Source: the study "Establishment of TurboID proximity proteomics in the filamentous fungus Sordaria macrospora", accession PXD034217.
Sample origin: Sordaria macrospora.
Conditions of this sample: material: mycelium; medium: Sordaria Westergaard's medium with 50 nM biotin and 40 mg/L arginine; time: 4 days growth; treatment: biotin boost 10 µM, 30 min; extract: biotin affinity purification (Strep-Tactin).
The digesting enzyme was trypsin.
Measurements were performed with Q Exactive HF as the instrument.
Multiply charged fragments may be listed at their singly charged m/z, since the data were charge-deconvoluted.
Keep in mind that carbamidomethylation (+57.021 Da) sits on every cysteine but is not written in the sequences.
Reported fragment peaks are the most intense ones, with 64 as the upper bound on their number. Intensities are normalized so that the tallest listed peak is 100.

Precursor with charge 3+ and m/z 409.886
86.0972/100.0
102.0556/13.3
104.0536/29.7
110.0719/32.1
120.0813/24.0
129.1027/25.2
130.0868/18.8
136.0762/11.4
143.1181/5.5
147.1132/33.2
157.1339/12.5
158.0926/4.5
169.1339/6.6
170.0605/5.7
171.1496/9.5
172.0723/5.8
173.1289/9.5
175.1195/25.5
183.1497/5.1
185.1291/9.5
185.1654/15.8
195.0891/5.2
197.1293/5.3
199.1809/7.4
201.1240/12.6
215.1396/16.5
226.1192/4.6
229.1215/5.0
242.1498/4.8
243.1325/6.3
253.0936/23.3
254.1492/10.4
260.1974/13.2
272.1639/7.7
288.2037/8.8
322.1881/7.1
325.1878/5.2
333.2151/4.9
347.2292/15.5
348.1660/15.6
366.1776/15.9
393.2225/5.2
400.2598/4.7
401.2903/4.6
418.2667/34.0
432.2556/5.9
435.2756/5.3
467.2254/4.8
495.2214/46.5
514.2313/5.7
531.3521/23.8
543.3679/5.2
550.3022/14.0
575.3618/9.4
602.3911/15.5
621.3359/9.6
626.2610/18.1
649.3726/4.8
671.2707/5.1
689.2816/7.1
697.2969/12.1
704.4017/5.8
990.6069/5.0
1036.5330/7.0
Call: HDLEMALASIK [confident]
Mods: none
Formula: C53H90N14O17S
Calculated mass: 1226.6329 Da
Matched intensity: 64%
Taxon: Sordaria macrospora
Neutral mass: 1226.636 Da
Peak identities: {"Imm-L/I": 86.0972, "b_4": 495.2214, "y_4": 418.2667, "y_1": 147.1132, "Imm-H": 110.0719, "Imm-M": 104.0536, "y_1-H2O": 129.1027, "y_5": 531.3521, "b_2": 253.0936, "y_1-NH3": 130.0868, "b_5": 626.2610, "internal LE-CO": 215.1396, "b_3": 366.1776, "b_3-H2O": 348.1660, "y_3": 347.2292, "y_6": 602.3911, "Imm-E": 102.0556, "y_2": 260.1974, "y_4-NH3 2+": 201.1240, "internal AL-CO": 157.1339, "b_6": 697.2969, "internal AL": 185.1291, "internal LE": 243.1325, "a_4": 467.2254, "y_4-H2O": 400.2598}